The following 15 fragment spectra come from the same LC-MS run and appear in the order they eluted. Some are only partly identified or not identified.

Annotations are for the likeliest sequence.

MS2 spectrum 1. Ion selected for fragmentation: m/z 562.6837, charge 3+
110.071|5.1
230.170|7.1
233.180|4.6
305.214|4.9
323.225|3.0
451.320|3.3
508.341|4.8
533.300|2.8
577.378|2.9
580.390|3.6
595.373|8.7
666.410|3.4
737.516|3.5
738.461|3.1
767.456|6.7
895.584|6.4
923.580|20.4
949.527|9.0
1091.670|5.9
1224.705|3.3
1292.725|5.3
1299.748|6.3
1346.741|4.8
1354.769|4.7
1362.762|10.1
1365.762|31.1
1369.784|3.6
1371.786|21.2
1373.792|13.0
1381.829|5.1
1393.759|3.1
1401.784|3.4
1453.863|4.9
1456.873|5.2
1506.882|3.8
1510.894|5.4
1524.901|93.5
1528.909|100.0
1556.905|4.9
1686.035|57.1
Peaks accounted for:
- 451.320: y1 +K(+304.21)
- 508.341: y2 +G
- 595.373: y3 +S
- 666.410: y4 +A
- 949.527: y7 +GEP
- 737.516: b1 +(+304.21)-K(+304.21)
- 923.580: b3 +GE
- 1091.670: b5 +PA
- 895.584: a3
- 1686.035: precursor
- 305.214: intact tag
Assignment: (+304.21)-K(+304.21)GEPASGK(+304.21) - good, 90%
Theoretical neutral mass: 1685.0294 Da; Intensity explained: 26%; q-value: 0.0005; Peptide ends: one end was not made by the enzyme

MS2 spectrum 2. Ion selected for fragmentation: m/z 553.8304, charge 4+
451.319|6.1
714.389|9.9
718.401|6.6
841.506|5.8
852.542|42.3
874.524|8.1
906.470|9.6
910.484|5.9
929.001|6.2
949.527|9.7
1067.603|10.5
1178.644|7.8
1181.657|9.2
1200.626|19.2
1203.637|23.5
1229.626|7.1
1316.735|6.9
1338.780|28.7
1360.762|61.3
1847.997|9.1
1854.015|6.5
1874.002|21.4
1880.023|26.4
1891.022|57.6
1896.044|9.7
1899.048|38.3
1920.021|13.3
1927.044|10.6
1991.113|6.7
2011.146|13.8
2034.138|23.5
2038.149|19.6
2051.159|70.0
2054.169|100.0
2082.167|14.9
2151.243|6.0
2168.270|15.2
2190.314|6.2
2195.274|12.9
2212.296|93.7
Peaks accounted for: no ion series assigned
Assignment: not identified

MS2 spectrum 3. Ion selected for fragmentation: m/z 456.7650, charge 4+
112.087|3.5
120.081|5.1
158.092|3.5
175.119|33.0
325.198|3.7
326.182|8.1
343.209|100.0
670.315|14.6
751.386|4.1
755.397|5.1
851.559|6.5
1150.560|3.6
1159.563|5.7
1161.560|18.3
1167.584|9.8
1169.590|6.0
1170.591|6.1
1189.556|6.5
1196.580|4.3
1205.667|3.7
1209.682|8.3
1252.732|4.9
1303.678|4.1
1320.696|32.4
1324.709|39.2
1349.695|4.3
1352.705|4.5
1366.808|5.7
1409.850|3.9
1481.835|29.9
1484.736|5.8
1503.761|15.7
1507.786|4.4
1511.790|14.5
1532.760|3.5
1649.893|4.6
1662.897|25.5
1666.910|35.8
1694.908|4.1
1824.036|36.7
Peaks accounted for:
- 175.119: y1 +R
- 343.209: y3 +PA
- 670.315: y6 +PDD
- 851.559: b2 +(+304.21)-K(+304.21)N
- 1366.808: b6
- 1481.835: b7 +D
- 158.092: y1-17
- 325.198: y3-18
- 326.182: y3-17
- 1824.036: precursor
- 112.087: imm R-17
- 120.081: imm F
Assignment: (+304.21)-K(+304.21)NFRPDDPAR - firm, 99%
Theoretical neutral mass: 1823.0299 Da; Intensity explained: 46%; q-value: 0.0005; From protein: Dynamin-1 (Dnm1, P21575); Location: 315-324; Peptide ends: one end was not made by the enzyme

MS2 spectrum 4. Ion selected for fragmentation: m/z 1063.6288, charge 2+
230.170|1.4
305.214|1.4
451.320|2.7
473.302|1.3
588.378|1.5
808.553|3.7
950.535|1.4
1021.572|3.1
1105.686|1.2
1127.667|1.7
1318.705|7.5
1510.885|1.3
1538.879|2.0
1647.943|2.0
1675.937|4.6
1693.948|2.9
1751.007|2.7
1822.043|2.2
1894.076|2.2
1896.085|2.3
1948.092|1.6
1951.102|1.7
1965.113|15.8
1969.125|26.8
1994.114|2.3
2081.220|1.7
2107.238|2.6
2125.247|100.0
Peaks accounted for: no ion series assigned
Assignment: no peptide assigned

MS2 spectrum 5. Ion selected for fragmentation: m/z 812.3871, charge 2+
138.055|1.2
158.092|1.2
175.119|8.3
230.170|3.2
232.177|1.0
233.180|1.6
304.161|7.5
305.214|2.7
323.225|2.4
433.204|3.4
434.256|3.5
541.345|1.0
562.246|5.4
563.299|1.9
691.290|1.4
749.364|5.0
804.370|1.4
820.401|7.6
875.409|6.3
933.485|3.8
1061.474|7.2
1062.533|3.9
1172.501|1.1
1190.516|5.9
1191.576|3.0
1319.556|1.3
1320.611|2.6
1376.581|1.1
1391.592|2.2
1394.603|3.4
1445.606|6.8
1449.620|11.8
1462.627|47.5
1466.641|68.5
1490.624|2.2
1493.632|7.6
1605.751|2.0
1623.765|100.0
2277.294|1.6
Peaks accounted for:
- 175.119: y1 +R
- 304.161: y2 +E
- 433.204: y3 +E
- 562.246: y4 +E
- 691.290: y5 +E
- 804.370: y6 +L
- 875.409: y7 +A
- 1061.474: y9 +GE
- 1190.516: y10 +E
- 434.256: b1 +(+304.21)-E
- 563.299: b2 +E
- 749.364: b4 +GE
- 820.401: b5 +A
- 933.485: b6 +L
- 1062.533: b7 +E
- 1191.576: b8 +E
- 1320.611: b9 +E
- 158.092: y1-17
- 1172.501: y10-18
- 1623.765: precursor
- 305.214: intact tag
Assignment: (+304.21)-EEGEALEEEER - firm, 99%
Theoretical neutral mass: 1622.7596 Da; Intensity explained: 52%; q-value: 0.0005; From protein: Brevican core protein (Bcan, P55068); Location: 443-453; Peptide ends: one end was not made by the enzyme

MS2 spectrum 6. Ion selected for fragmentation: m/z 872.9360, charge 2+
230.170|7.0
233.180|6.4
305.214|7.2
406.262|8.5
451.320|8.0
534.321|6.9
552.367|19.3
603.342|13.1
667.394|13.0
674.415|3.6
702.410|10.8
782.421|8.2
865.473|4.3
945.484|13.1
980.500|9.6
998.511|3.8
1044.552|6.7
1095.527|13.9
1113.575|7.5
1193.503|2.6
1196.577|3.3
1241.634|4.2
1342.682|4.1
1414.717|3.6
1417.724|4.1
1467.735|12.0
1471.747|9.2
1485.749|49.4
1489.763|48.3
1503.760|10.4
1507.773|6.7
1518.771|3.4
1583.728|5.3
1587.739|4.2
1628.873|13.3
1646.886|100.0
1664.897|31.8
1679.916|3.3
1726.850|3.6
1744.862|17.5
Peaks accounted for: no ion series assigned
Assignment: unassigned

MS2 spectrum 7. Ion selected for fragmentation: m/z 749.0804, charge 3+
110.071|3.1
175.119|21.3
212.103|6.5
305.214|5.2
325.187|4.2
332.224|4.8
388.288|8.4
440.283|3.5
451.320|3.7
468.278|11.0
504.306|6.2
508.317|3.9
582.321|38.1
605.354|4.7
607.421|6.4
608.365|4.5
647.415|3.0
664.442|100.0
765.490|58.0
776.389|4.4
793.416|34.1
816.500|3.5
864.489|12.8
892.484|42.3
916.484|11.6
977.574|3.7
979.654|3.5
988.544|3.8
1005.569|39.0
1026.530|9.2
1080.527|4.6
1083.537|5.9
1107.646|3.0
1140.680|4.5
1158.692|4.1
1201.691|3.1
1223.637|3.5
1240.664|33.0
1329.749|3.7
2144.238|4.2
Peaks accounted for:
- 175.119: y1 +R
- 607.421: y2 +K(+304.21)
- 664.442: y3 +G
- 765.490: y4 +T
- 916.484: y5 +C(+47.98)
- 1240.664: y8 +PVQ
- 468.278: b1 +(+304.21)-Y
- 582.321: b2 +N
- 793.416: b4 +PN
- 892.484: b5 +V
- 1005.569: b6 +L
- 1201.691: b8 +PV
- 1329.749: b9 +Q
- 647.415: y3-17
- 1026.530: y6-18
- 1223.637: y8-17
- 776.389: b4-17
- 988.544: b6-17
- 440.283: a1
- 864.489: a5
- 977.574: a6
- 212.103: int NP
- 325.187: int PVQ
- 305.214: intact tag
Assignment: (+304.21)-YNPNVLPVQC(+47.98)TGK(+304.21)R - good, 90%
Theoretical neutral mass: 2244.2182 Da; Intensity explained: 86%; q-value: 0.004; From protein: Sodium/potassium-transporting ATPase subunit beta-1 (Atp1b1, P07340); Location: 205-218

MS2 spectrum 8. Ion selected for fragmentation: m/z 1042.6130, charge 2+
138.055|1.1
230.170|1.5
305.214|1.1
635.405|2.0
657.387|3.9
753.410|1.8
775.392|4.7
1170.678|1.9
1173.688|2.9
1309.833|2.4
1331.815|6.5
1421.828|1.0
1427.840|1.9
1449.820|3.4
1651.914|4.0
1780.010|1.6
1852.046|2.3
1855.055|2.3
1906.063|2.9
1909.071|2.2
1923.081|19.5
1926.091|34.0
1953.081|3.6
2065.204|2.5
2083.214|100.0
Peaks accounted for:
- 635.405: y3 +PSK(+304.21)
- 1331.815: y6 +K(+304.21)LE(+21.98)
- 753.410: b4
- 1449.820: b7 +K(+304.21)LE(+21.98)
- 1421.828: a7
- 305.214: intact tag
Assignment: (+304.21)-GYLDK(+304.21)LEPSK(+304.21) plus a sodium ion in place of a proton (+21.982 Da), site not determined - tentative, 40%

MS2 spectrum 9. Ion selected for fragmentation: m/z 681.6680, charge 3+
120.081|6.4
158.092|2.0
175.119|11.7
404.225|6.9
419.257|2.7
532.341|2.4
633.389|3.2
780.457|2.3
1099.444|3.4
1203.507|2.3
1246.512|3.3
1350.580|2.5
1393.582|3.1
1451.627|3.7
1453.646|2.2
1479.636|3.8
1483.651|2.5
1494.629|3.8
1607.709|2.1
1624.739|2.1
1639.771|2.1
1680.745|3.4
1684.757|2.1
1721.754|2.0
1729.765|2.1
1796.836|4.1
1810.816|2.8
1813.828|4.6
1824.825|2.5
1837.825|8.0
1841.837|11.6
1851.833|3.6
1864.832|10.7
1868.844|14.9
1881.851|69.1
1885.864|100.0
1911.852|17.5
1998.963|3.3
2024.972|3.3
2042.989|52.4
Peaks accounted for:
- 175.119: y1 +R
- 404.225: y4 +GTA
- 1624.739: y14
- 419.257: b1 +(+304.21)-N
- 532.341: b2 +I
- 633.389: b3 +T
- 780.457: b4 +F
- 1639.771: b11
- 158.092: y1-17
- 1099.444: y10-17
- 1246.512: y11-17
- 1393.582: y12-17
- 1494.629: y13-17
- 1607.709: y14-17
- 2042.989: precursor
- 120.081: imm F
Assignment: (+304.21)-NITFFSTNC(+57.02)VEGTAR, carrying a sodium ion in place of a proton (+21.982 Da) at an undetermined site - tentative, 40%

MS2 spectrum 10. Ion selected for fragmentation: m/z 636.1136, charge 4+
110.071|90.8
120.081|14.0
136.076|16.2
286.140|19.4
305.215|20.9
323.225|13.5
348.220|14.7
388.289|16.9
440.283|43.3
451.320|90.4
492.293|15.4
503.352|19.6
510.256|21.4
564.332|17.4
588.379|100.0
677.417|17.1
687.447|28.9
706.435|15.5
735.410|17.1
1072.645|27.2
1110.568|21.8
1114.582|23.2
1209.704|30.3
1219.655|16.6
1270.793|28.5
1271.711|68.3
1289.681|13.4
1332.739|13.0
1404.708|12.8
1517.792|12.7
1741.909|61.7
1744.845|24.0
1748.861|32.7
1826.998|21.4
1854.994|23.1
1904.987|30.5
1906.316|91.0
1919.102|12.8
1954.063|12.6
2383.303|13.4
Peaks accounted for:
- 451.320: y1 +K(+304.21)
- 588.379: y2 +H
- 687.447: y3 +V
- 1072.645: y7
- 1209.704: y8 +H
- 1219.655: b8
- 1332.739: b9 +L
- 735.410: b10^2 +H
- 1741.909: b13 +SQG
- 1854.994: b14 +I
- 1954.063: b15 +V
- 1826.998: a14
- 286.140: int IDG
- 110.071: imm H
- 136.076: imm Y
- 305.215: intact tag
Assignment: (+304.21)-Q(-17.03)LIDGLEYLHSQGIVHK(+304.21) - speculative, 35%

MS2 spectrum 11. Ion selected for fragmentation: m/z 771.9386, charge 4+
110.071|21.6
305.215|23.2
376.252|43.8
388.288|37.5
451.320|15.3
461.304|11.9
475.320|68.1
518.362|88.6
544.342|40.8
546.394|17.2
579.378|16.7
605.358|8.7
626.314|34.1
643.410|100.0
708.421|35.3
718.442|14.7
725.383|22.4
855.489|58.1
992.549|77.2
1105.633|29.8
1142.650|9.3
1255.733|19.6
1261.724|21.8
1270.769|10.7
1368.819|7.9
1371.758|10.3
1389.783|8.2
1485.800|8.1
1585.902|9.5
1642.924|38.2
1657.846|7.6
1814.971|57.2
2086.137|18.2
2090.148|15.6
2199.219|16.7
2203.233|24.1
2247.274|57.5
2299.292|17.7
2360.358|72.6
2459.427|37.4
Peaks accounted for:
- 451.320: y1 +K(+304.21)
- 579.378: y2 +Q
- 708.421: y3 +E
- 855.489: y4 +F
- 992.549: y5 +H
- 1105.633: y6 +I
- 1261.724: y8 +GV
- 1389.783: y9 +Q
- 1585.902: y11 +PV
- 1642.924: y12 +G
- 1814.971: y14 +GD
- 2247.274: y15 +K(+304.21)
- 2360.358: y16 +L
- 2459.427: y17 +V
- 376.252: b1 +(+304.21)-A
- 475.320: b2 +V
- 626.314: b3 +C(+47.98)
- 725.383: b4 +V
- 1270.769: b6 +LK(+304.21)
- 1371.758: y9-18
- 546.394: int LK(+304.21)
- 605.358: int K(+304.21)GD
- 718.442: int LK(+304.21)GD
- 110.071: imm H
- 305.215: intact tag
Assignment: (+304.21)-AVC(+47.98)VLK(+304.21)GDGPVQGVIHFEQK(+304.21) - good, 90%
Theoretical neutral mass: 3083.7259 Da; Intensity explained: 66%; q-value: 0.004

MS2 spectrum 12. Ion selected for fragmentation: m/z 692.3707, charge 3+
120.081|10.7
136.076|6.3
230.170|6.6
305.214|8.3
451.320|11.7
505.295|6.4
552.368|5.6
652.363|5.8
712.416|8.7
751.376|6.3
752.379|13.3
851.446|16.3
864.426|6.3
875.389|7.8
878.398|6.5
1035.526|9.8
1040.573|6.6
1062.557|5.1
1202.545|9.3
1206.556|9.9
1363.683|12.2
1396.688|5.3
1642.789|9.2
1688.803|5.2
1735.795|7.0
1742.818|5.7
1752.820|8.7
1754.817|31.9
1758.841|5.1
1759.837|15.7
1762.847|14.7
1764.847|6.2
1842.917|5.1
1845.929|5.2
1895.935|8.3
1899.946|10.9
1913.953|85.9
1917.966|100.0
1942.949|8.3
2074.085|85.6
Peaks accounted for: no ion series assigned
Assignment: unknown

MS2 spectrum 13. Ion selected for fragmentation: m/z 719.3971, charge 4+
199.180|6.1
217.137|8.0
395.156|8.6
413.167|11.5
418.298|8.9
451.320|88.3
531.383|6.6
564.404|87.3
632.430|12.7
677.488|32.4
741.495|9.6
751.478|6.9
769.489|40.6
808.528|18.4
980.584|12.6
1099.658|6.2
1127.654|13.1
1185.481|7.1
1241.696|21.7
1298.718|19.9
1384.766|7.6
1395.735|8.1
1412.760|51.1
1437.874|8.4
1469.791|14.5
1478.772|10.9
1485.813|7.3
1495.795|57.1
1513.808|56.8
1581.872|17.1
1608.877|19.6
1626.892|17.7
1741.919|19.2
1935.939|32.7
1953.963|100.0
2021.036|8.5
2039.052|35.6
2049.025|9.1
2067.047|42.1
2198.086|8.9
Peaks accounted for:
- 451.320: y1 +K(+304.21)
- 564.404: y2 +I
- 677.488: y3 +L
- 808.528: y4 +M
- 418.298: b1 +(+304.21)-I
- 531.383: b2 +I
- 632.430: b3 +T
- 769.489: b4 +H
- 980.584: b6 +PN
- 1127.654: b7 +F
- 1241.696: b8 +N
- 1298.718: b9 +G
- 1412.760: b10 +N
- 1513.808: b11 +T
- 1626.892: b12 +L
- 1741.919: b13 +D
- 1953.963: b15 +N(-17.03)D
- 2067.047: b16 +I
- 2198.086: b17 +M
- 751.478: b4-18
- 1395.735: b10-17
- 1495.795: b11-18
- 1608.877: b12-18
- 1935.939: b15-18
- 2049.025: b16-18
- 741.495: a4
- 1099.658: a7
- 1384.766: a10
- 1485.813: a11
- 2039.052: a16
Assignment: (+304.21)-IITHPNFNGNTLDN(-17.03)DIMLIK(+304.21) - fair, 70%

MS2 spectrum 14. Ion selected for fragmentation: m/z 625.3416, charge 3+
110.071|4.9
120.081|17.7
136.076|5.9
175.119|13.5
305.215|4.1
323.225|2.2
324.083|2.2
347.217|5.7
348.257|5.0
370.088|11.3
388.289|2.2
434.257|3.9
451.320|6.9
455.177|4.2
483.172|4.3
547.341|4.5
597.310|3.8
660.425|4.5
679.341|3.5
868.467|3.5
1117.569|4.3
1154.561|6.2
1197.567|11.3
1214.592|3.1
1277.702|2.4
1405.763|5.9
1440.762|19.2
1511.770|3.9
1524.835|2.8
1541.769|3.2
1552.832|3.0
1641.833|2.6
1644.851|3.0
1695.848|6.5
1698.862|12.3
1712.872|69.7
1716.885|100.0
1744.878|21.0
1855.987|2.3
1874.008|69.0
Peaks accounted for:
- 175.119: y1 +R
- 597.310: y4 +QFF
- 1214.592: y9
- 1440.762: y11 +LL
- 434.257: b1 +(+304.21)-E
- 547.341: b2 +L
- 660.425: b3 +L
- 1277.702: b8
- 1405.763: b9 +Q
- 1552.832: b10 +F
- 1197.567: y9-17
- 1524.835: a10
- 1874.008: precursor
- 120.081: imm F
- 305.215: intact tag
Assignment: (+304.21)-ELLPQQLEQFFR, carrying a sodium ion in place of a proton (+21.982 Da) at an undetermined site - good, 90%

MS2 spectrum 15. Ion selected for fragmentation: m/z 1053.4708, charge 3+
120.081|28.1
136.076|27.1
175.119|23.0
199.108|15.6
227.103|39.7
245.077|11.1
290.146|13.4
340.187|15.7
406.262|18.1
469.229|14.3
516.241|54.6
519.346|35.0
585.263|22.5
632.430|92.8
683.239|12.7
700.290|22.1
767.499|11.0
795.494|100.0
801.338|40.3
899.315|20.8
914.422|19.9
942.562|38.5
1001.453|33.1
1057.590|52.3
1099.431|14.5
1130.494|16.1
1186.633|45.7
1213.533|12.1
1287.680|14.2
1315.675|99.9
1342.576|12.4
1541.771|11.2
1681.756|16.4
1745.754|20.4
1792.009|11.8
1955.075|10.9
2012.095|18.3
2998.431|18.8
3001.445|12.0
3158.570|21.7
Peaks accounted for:
- 175.119: y1 +R
- 290.146: y2 +D
- 516.241: y4 +PE
- 683.239: y5 +S(+79.97)
- 899.315: y7 +TD
- 1099.431: y9 +SL
- 406.262: b1 +(+304.21)-T
- 519.346: b2 +I
- 632.430: b3 +L
- 795.494: b4 +Y
- 942.562: b5 +F
- 1057.590: b6 +D
- 1186.633: b7 +E
- 1315.675: b8 +E
- 1541.771: b10 +PE
- 585.263: y5-98
- 700.290: y6-98
- 801.338: y7-98
- 914.422: y8-98
- 1001.453: y9-98
- 1130.494: y10-98
- 1745.754: y15-98
- 767.499: a4
- 1287.680: a8
- 199.108: int EP-28
- 227.103: int EP
- 245.077: int DE
- 340.187: int PEL
- 469.229: int EPEL
- 120.081: imm F
- 136.076: imm Y
Assignment: (+304.21)-TILYFDEEPELEM(+15.99)ESLTDS(+79.97)PEDR - firm, 99%
Theoretical neutral mass: 3157.3899 Da; Intensity explained: 88%; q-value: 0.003; From protein: Protein piccolo (Pclo, Q9JKS6); Location: 1636-1658

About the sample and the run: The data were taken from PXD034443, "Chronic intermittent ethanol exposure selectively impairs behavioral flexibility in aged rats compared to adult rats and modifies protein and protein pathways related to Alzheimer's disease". The sample material stems from Rattus norvegicus. The sample: material: hippocampus; time: aged (70 weeks old at start); tmt mix: ethanol gavage and water gavage rats; fraction: 10. Proteins were proteolysed with trypsin. Mass spectrometer used: Q Exactive HF.